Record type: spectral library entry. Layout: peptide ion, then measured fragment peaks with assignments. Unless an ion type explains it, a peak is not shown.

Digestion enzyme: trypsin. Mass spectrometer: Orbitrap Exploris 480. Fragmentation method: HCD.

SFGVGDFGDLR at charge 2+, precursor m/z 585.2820
120.081 27 Imm-F
129.102 41 GV-CO internal
157.096 6 GV internal
175.119 17 y1
201.123 9 DL-CO internal
207.112 100 a2
229.119 3 DL internal
235.107 34 b2
271.177 3 y2-NH3
274.120 3 b3-H2O
288.202 45 y2
292.129 50 b3
460.253 6 y4
607.319 31 y5
722.344 12 y6
779.367 89 y7
878.436 12 y8
935.457 75 y9
Chance of being right: 99%

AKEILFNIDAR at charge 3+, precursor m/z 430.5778
120.081 100 Imm-F
158.093 3 y1-NH3
175.119 13 y1
183.113 2 b2-NH3
200.139 11 b2
215.138 3 EI-CO internal
228.136 2 NI internal
229.128 3 y2-NH3
233.165 3 LF-CO internal
237.637 3 y4++
243.134 4 EI internal
246.156 67 y2
261.160 2 LF internal
262.117 6 FN internal
286.143 3 y5-NH3++
311.170 2 b3-H2O
329.181 8 b3
344.156 3 y3-NH3
356.218 3 EIL internal
359.681 2 y6-NH3++
361.183 46 y3
375.203 2 LFN internal
414.272 4 a4
425.241 2 b4-NH3
442.265 22 b4
474.267 19 y4
503.283 2 EILF internal
527.354 5 a5
537.342 2 b5-H2O
538.324 2 b5-NH3
555.350 19 b5
571.281 17 y5-NH3
588.309 30 y5
702.419 7 b6
718.351 17 y6-NH3
735.380 6 y6
816.453 5 b7
Chance of being right: 99%